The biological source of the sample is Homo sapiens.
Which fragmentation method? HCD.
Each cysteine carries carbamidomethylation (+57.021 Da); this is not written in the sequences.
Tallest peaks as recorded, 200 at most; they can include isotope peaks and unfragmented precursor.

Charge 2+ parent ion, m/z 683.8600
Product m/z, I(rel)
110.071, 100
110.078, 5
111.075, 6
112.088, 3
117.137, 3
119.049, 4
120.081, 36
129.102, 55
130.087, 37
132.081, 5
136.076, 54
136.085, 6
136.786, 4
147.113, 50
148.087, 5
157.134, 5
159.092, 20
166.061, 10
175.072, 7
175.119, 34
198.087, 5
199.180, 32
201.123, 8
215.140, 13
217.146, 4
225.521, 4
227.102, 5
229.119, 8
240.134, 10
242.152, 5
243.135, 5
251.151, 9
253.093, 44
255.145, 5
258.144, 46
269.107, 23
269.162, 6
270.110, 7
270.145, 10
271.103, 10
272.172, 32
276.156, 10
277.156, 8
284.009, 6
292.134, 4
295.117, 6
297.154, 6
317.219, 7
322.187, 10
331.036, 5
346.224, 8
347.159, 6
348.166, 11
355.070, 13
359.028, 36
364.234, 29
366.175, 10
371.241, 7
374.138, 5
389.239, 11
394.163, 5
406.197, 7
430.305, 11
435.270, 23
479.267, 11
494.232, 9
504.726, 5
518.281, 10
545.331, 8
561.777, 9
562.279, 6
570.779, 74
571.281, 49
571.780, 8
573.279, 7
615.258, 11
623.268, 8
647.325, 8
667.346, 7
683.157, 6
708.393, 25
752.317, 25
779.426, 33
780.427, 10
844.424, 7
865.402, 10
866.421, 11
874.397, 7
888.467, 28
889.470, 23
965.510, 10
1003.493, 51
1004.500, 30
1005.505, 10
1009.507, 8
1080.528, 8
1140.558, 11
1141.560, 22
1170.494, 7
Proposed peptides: {"LIHDLQEEIEK": 0.90}
Theoretical neutral mass: 1365.7140 Da
Precursor mass error: -6.2 ppm
Cleavages seen: 8 of 10
Protein's organism: Homo sapiens
Neutral mass: 1365.705 Da
Order taken from the database: L5-Q6
Annotation:
147.113,y1
276.156,y2
389.239,y3
518.281,y4
647.325,y5
888.467,y7
1003.493,y8
1140.558,y9
570.779,y9^2+
364.234,b3
129.102,y1-H2O
130.087,y1-NH3
258.144,y2-H2O
561.777,y9-H2O^2+
346.224,b3-H2O
199.180,a2
366.175,internal IHD
494.232,internal HDLQ
110.071,immonium H
111.075,immonium H iso1
562.279,y9-H2O^2+ iso1
571.281,y9^2+ iso1
571.780,y9^2+ iso2
889.470,y7 iso1
1004.500,y8 iso1
1005.505,y8 iso2